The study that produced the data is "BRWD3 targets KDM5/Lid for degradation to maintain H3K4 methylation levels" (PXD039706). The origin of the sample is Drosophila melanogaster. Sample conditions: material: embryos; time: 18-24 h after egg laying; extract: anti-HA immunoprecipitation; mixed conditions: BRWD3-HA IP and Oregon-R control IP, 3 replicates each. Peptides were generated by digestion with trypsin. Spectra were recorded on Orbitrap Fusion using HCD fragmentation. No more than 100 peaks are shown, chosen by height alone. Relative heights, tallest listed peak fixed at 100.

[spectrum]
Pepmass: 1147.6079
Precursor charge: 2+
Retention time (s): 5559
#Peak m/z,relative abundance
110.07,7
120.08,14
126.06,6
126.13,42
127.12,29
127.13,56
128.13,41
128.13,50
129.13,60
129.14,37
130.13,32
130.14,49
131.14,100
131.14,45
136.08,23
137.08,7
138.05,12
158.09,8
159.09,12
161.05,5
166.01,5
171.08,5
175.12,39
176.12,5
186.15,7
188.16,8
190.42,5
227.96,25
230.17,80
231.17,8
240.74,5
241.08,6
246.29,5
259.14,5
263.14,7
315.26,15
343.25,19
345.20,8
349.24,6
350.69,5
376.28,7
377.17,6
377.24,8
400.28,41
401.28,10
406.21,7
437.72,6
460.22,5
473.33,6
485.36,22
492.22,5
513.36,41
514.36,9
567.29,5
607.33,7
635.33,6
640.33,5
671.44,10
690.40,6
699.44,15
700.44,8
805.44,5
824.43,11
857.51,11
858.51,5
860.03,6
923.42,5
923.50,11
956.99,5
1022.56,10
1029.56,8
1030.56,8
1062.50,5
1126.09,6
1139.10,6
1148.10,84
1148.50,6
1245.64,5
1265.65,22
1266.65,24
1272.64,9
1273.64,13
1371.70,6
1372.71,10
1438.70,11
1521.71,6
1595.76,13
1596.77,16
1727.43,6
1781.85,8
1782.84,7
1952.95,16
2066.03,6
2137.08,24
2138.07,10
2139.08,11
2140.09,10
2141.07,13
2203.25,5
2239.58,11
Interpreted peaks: 175.12 (y1 +R); 567.29 (y5); 824.43 (y8 +GSL); 923.50 (y9 +V); 1022.56 (y10 +V); 1265.65 (y12 +NE); 1595.76 (y16); 1781.85 (y17 +W); 343.25 (b1 +[TMT6plex]-L); 400.28 (b2 +G); 513.36 (b3 +L); 699.44 (b4 +W); 857.51 (b6 +GT); 1029.56 (b8 +GD); 1272.64 (b10 +NE); 1371.70 (b11 +V); 158.09 (y1-NH3); 259.14 (y2-NH3); 406.21 (y3-NH3); 1521.71 (y15-NH3); 315.26 (a1); 485.36 (a3); 671.44 (a4); 1139.10 (precursor-NH3^2+); 120.08 (imm. F); 159.09 (imm. W); 230.17 (cleaved tag); 126.13 (reporter ion); 127.12 (reporter ion); 127.13 (reporter ion); 128.13 (reporter ion); 128.13 (reporter ion); 129.13 (reporter ion); 129.14 (reporter ion); 130.13 (reporter ion); 130.14 (reporter ion); 131.14 (reporter ion); 131.14 (reporter ion); 176.12 (y1 13C); 231.17 (cleaved tag 13C); 401.28 (b2 13C); 514.36 (b3 13C); 700.44 (b4 13C); 858.51 (b6 13C); 1030.56 (b8 13C); 1266.65 (y12 13C); 1273.64 (b10 13C); 1372.71 (b11 13C); 1596.77 (y16 13C)
Matches:
1) [TMT6plex]-LGLWGTGDNEVVGSLSGFTR, 99%
PTMs: a TMT 6/10/11-plex tag on the N-terminus
Chemical formula: C99[13C]4H161N26[15N]O32
Calculated monoisotopic mass: 2293.1906 Da
Error: +4.7 ppm
Explained intensity: 70%
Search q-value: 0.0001
Observed mass: 2293.201 Da